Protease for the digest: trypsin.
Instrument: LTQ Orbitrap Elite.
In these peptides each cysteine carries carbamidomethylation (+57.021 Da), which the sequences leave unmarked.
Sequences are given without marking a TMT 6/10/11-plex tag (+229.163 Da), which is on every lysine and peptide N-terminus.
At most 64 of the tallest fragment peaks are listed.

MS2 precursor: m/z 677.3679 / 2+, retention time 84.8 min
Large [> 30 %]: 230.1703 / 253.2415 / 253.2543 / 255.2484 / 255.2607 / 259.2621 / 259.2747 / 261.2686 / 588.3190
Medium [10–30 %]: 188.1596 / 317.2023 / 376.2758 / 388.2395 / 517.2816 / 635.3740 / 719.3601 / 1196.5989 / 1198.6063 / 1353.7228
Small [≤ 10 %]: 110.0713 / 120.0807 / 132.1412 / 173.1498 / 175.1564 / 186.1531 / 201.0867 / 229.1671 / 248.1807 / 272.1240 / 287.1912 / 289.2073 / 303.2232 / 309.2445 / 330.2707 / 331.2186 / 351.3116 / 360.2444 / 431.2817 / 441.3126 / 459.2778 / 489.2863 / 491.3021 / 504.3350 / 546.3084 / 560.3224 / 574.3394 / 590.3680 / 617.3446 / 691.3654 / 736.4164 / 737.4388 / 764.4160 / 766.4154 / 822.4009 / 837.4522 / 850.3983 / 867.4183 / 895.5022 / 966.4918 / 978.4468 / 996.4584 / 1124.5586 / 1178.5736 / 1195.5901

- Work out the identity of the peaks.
  y1 +K: 376.2758
y2 +Q: 504.3350
y3 +M: 635.3740
y4 +M: 766.4154
y5 +A: 837.4522
y6 +E: 966.4918
b1 +S: 317.2023
b2 +A: 388.2395
b3 +E: 517.2816
b4 +A: 588.3190
b5 +M: 719.3601
b6 +M: 850.3983
a1: 289.2073
a2: 360.2444
a3: 489.2863
a4: 560.3224
a5: 691.3654
a6: 822.4009
parent: 1353.7228
cleaved tag: 230.1703

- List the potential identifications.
  SAEAMMQK (prob. 0.99)

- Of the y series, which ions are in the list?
  y1, y2, y3, y4, y5 and y6.

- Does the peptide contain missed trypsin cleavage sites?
  There are none.

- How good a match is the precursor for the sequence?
  The mass error is +1.1 ppm, as the calculated m/z is 677.3672.